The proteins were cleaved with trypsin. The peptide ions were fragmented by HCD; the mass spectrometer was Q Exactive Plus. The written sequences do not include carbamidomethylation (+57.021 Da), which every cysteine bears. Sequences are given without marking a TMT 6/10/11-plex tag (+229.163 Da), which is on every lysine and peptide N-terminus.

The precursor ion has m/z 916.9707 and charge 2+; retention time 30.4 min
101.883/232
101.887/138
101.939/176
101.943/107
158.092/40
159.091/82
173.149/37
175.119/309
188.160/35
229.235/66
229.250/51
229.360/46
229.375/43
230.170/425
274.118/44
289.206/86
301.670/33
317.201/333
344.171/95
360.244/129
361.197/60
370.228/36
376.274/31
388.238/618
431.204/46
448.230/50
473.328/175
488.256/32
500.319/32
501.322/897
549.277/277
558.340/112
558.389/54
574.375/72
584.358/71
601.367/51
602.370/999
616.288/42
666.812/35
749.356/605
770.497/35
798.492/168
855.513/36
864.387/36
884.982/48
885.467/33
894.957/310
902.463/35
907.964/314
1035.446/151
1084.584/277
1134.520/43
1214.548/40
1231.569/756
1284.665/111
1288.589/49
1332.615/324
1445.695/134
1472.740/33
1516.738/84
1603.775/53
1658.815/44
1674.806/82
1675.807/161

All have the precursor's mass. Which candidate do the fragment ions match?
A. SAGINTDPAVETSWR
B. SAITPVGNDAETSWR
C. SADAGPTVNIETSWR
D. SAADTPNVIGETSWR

B - SAITPVGNDAETSWR. Per candidate, the matched b and y ions number 12 for A, 24 for B, 11 for C and 11 for D.

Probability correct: 0.99
Matched peaks: 175.119 [y1]; 361.197 [y2]; 448.230 [y3]; 549.277 [y4]; 749.356 [y6]; 864.387 [y7]; 1035.446 [y9]; 1134.520 [y10]; 1231.569 [y11]; 616.288 [y11++]; 1332.615 [y12]; 666.812 [y12++]; 1445.695 [y13]; 1516.738 [y14]; 317.201 [b1]; 388.238 [b2]; 501.322 [b3]; 602.370 [b4]; 798.492 [b6]; 855.513 [b7]; 1084.584 [b9]; 1284.665 [b11]; 1472.740 [b13]; 1658.815 [b14]; 158.092 [y1-NH3]; 344.171 [y2-NH3]; 431.204 [y3-NH3]; 1214.548 [y11-NH3]; 370.228 [b2-H2O]; 584.358 [b4-H2O]; 289.206 [a1]; 360.244 [a2]; 473.328 [a3]; 574.375 [a4]; 770.497 [a6]; 907.964 [prec-H2O++]; 274.118 [internal SW]; 159.091 [W immonium]; 230.170 [intact tag]